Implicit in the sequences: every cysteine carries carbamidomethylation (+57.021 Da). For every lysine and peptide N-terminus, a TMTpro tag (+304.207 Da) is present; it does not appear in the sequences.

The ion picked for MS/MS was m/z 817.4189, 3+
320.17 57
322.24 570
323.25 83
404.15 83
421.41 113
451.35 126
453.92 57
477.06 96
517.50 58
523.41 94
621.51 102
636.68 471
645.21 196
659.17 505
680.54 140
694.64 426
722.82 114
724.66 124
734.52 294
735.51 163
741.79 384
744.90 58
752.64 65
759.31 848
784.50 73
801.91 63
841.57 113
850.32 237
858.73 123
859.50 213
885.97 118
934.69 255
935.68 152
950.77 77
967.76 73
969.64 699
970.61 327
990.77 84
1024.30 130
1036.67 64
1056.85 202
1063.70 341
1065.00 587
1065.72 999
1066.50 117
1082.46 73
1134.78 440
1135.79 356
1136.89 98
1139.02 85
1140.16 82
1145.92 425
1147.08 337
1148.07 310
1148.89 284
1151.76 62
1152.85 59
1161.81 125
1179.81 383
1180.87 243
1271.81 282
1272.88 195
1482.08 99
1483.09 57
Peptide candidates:
1. W[+31.9898]FNGQPIHAELSPVTDFR: fairly confident
Formula: C106[13C]7H165N27[15N]2O32
Monoisotopic mass: 2449.2351 Da
Mass error: -0.1 ppm
Matched intensity: 62%
Bonds covered: 11 of 17
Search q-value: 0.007
From protein: Splicing factor U2AF 35 kDa subunit (U2AF1, Q01081)
Organism: Homo sapiens
Neutral mass: 2449.235 Da
Residues the ladder does not order: F2-N3, P6-I7, L11-S12, P13-D16
Fragment ions:
* 322.24 = y2
* 734.52 = y6
* 934.69 = y8
* 1063.70 = y9
* 1134.78 = y10
* 1271.81 = y11
* 636.68 = y11^2
* 741.79 = y13^2
* 523.41 = b1
* 784.50 = b3
* 841.57 = b4
* 421.41 = b4^2
* 969.64 = b5
* 1179.81 = b7
* 659.17 = b8^2
* 694.64 = b9^2
* 759.31 = b10^2
* 1065.00 = b16^2
* 1139.02 = b17^2
* 1161.81 = b7-18
* 850.32 = b12-18^2
* 1151.76 = a7
* 735.51 = y6 M+1
* 935.68 = y8 M+1
* 970.61 = b5 M+1
* 1135.79 = y10 M+1
* 1180.87 = b7 M+1
* 1272.88 = y11 M+1

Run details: The analysed material came from Homo sapiens. Peptides were produced with trypsin as the protease. Instrument used: Orbitrap Eclipse. Fragmentation used: CID. Fragment masses are of low resolution, good to about 0.5 m/z.